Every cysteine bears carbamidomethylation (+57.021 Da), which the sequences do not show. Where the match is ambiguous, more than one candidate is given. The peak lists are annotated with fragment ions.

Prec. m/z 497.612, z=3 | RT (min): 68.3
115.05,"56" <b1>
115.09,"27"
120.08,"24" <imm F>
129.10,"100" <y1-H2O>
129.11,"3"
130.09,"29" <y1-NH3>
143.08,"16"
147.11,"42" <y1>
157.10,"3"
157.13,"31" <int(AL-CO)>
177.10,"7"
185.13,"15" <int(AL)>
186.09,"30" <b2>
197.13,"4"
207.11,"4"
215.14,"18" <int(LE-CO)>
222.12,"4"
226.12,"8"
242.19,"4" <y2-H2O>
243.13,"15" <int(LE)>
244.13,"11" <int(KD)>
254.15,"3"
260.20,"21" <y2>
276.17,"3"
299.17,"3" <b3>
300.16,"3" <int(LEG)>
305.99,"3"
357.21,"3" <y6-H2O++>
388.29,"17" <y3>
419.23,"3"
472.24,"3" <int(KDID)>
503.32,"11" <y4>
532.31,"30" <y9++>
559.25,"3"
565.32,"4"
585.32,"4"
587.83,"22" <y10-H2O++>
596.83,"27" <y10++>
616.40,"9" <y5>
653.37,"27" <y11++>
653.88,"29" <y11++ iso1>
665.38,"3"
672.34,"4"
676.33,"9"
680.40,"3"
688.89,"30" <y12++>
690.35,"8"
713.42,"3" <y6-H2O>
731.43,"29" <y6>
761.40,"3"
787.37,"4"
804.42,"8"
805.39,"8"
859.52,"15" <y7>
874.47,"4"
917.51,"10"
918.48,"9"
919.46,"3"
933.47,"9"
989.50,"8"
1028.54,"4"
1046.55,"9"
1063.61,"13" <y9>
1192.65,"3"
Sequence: (carb)-AALEGFKDIDKIK
Match confidence: strong
Modified residues: carbamylation on the N-terminus; Molecular formula: C67H111N17O21; Monoisotopic mass: 1489.8140 Da; Explained intensity: 76%; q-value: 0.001; Protein: Threonine synthase (thrC, Q185Q9); Residues the ladder does not order: G5-F6

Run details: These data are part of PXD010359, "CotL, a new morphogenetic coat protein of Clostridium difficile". Source organism: Clostridioides difficile 630. Digestion enzyme: trypsin. MS2 spectra: HCD, acquired on Q Exactive HF.